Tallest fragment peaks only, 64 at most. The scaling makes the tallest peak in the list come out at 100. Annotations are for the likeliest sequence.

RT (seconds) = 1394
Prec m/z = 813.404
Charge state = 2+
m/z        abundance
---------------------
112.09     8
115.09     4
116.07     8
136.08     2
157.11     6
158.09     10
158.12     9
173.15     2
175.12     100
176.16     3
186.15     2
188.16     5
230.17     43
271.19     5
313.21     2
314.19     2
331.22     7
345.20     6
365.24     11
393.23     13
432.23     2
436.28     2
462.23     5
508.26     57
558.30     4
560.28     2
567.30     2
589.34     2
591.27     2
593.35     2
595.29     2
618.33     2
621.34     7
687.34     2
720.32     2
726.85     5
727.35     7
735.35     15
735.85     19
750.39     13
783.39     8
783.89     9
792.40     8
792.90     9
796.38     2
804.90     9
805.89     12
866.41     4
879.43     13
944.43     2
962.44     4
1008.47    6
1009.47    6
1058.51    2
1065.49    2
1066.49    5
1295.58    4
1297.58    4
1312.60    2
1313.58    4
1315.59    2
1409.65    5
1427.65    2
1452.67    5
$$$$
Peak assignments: y1 175.12, y2 331.22, y5 618.33, b1 393.23, b2 508.26, b3 621.34, b4 750.39, b5 879.43, b6 1008.47, b7 1065.49, b9 1295.58, y1-H2O 157.11, y1-NH3 158.09, y2-H2O 313.21, y2-NH3 314.19, a1 365.24, a3 593.35, p-NH3^2+ 804.90, immonium R-NH3 112.09, immonium Y 136.08, cleaved tag 230.17, b6 M+1 1009.47
Shortlist:
#1 (+229.16)-YDIEEEGTERR (confident)
Elemental formula: C65[13C]4H109N18[15N]O26
Matched intensity: 61%
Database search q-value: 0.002
Source protein: Obscurin (Obscn, A2AAJ9)
Observed mass: 1624.793 Da
Residues whose order the peaks leave open: T8-E9

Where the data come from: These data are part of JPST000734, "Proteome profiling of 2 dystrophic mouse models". The sample was obtained from Mus musculus. The sample: strain: C57BL/6 background; material: tibialis anterior muscle; health: mixed: healthy and Duchenne muscular dystrophy models; time: 80 weeks of age; multiplexed genotypes: wild type, mdx, mdx52 (3 mice each); fraction: IEF fraction 33. The protease used was trypsin. How were the spectra acquired? On Q Exactive, using HCD.